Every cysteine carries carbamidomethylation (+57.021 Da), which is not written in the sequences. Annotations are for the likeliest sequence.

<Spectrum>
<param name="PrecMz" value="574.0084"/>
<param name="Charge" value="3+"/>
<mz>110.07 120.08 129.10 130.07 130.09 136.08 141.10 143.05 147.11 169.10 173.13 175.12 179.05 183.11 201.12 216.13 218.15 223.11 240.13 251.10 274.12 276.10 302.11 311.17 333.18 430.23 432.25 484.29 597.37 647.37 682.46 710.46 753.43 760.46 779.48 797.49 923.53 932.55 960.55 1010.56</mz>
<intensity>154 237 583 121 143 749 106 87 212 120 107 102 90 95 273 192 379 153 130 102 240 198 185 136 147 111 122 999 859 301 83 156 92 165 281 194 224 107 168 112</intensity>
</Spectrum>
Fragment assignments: y1 +K = 147.11, y2 +A = 218.15, y3 +D = 333.18, y4 +V = 432.25, y6 +SK = 647.37, y7 +I = 760.46, y9 +SY = 1010.56, b4 = 484.29, b5 +L = 597.37, b6 +I = 710.46, b7 +S = 797.49, b8 +Y = 960.55, y1-H2O = 129.10, y1-NH3 = 130.09, y2-NH3 = 201.12, b2-NH3²⁺ = 120.08, b7-H2O = 779.48, a6 = 682.46, a8 = 932.55, int SK = 216.13, int SY-CO = 223.11, int SY = 251.10, int SKVD = 430.23, imm(Y) = 136.08
Rank 1: RVLDLISYISKVDAK
Confidence: 99%
Modified residues: none
Elemental formula: C78H134N20O23
Error: +6.0 ppm
Explained intensity: 76%
Bond coverage: 10 of 14
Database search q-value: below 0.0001
Organism: Neurospora crassa

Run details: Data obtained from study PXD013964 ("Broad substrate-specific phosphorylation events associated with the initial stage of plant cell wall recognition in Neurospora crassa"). Material from Neurospora crassa was analysed. Sample details: strain: FGSC 2489; genotype: wild type; medium: Vogel's salts, pre-grown on 2% sucrose; treatment: D-galacturonic acid + L-rhamnose; dose: 1 mM each; time: 2 minute. Proteolysis was carried out with trypsin. Instrument | Q Exactive.